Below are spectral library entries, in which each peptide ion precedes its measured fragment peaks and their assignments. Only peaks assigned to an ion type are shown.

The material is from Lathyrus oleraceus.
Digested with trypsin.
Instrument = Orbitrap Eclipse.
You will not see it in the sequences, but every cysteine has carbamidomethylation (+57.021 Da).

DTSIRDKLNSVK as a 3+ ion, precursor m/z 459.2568
129.102 [18] = y1-H2O
130.086 [15] = y1-NH3
147.113 [18] = y1
189.087 [30] = a2
199.071 [6] = b2-H2O
217.082 [7] = b2
246.181 [6] = y2
333.213 [5] = y3
420.914 [12] = y11+++
447.253 [13] = y4
453.253 [8] = precursor-H2O+++
536.828 [13] = y9++
560.340 [8] = y5
571.338 [10] = y10-H2O++
571.830 [12] = y10-NH3++
580.343 [100] = y10++
630.866 [12] = y11++
816.420 [5] = b7
ID confidence: 99%

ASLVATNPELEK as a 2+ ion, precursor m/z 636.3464
129.102 [11] = y1-H2O
130.086 [3] = y1-NH3
131.081 [3] = a2
143.118 [2] = internal VA-CO
147.112 [6] = y1
159.076 [4] = b2
171.112 [3] = internal VA
173.128 [7] = internal SL-CO
185.164 [14] = internal LV-CO
201.123 [4] = internal SL
212.102 [4] = internal NP
213.159 [6] = internal LV
216.097 [2] = internal TN
227.102 [6] = internal PE
244.165 [3] = a3
254.150 [64] = b3-H2O
258.145 [4] = y2-H2O
272.160 [9] = b3
276.155 [3] = y2
282.181 [2] = internal SLV-H2O
300.192 [4] = internal SLV
340.186 [6] = internal PEL
341.145 [2] = internal NPE
343.234 [8] = a4
353.218 [4] = b4-H2O
371.228 [9] = b4
389.239 [9] = y3
415.715 [2] = y7++
469.229 [7] = internal PELE
491.763 [3] = y9-H2O++
518.279 [2] = y4
597.321 [3] = y5-H2O
615.333 [49] = y5
712.349 [2] = y6-NH3
729.375 [16] = y6
830.422 [43] = y7
883.449 [10] = b9
901.459 [100] = y8
982.514 [5] = y9-H2O
1000.526 [39] = y9
1113.610 [3] = y10
ID confidence: 99%

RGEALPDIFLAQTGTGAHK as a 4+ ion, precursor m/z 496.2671
110.071 [5] = immonium H
120.081 [34] = immonium F
129.102 [7] = y1-H2O
147.113 [7] = y1
157.133 [5] = internal AL-CO
185.092 [9] = internal PD-CO
185.128 [6] = internal AL
200.103 [5] = internal AQ
213.087 [42] = internal PD
233.165 [30] = internal IF-CO
261.160 [17] = internal IF
326.172 [22] = internal LPD
343.173 [26] = b3
376.188 [7] = internal DIF
386.215 [28] = a4
391.201 [7] = y8-H2O++
391.696 [10] = y8-NH3++
412.231 [10] = y4
414.210 [100] = b4
435.727 [7] = y9++
473.241 [18] = internal PDIF
492.268 [6] = y10++
499.300 [63] = a5
513.279 [9] = y5
527.295 [94] = b5
565.802 [7] = y11++
570.300 [31] = y6
586.325 [15] = internal PDIFL
653.335 [9] = y7-H2O
657.362 [8] = internal PDIFLA
671.348 [42] = y7
728.384 [5] = y14++
739.374 [71] = b7
782.381 [19] = y8-NH3
799.406 [14] = y8
870.442 [44] = y9
983.527 [18] = y10
999.530 [6] = b9
1130.596 [10] = y11
ID confidence: 99%

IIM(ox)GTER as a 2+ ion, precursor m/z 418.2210
74.060 [4] = immonium T
84.044 [2] = immonium E-H2O
86.096 [100] = immonium L/I
158.092 [3] = y1-NH3
175.119 [19] = y1
199.181 [59] = a2
205.064 [2] = internal M(ox)G
227.176 [9] = b2
261.127 [3] = internal IM(ox)
273.138 [9] = y5-CH4SO++
287.136 [4] = y2-NH3
304.162 [2] = y2
305.137 [3] = y5++
329.680 [10] = y6-CH4SO++
361.679 [9] = y6++
386.221 [2] = precursor-CH4SO++
405.210 [3] = y3
444.221 [2] = y4-H2O
445.205 [2] = y4-NH3
462.231 [45] = y4
545.268 [87] = y5-CH4SO
591.257 [3] = y5-H2O
609.266 [61] = y5
658.352 [22] = y6-CH4SO
722.349 [13] = y6
ID confidence: 99%

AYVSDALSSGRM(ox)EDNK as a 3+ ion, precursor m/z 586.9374
129.102 [11] = y1-H2O
130.086 [4] = y1-NH3
136.075 [55] = immonium Y
147.113 [6] = y1
159.113 [3] = internal VS-CO
187.108 [3] = internal VS
203.066 [4] = internal SD
207.113 [100] = a2
235.108 [33] = b2
244.129 [3] = y2-NH3
261.156 [26] = y2
274.104 [14] = internal SDA
302.135 [5] = internal VSD
334.176 [4] = b3
373.173 [6] = internal VSDA
376.182 [3] = y3
387.188 [4] = internal SDAL
520.228 [6] = y9++
576.771 [9] = y10++
580.290 [7] = y11-CH4SO++
612.289 [22] = y11++
637.803 [7] = y12-CH4SO++
669.803 [20] = y12++
681.319 [33] = y13-CH4SO++
704.315 [7] = y13-H2O++
713.318 [96] = y13++
730.853 [35] = y14-CH4SO++
753.848 [7] = y14-H2O++
762.852 [87] = y14++
844.388 [5] = y15++
865.382 [4] = y7
888.417 [6] = y8-CH4SO
952.414 [8] = y8
975.449 [15] = y9-CH4SO
1021.436 [4] = y9-H2O
1022.424 [7] = y9-NH3
1039.447 [20] = y9
1088.537 [4] = y10-CH4SO
1152.528 [7] = y10
ID confidence: 99%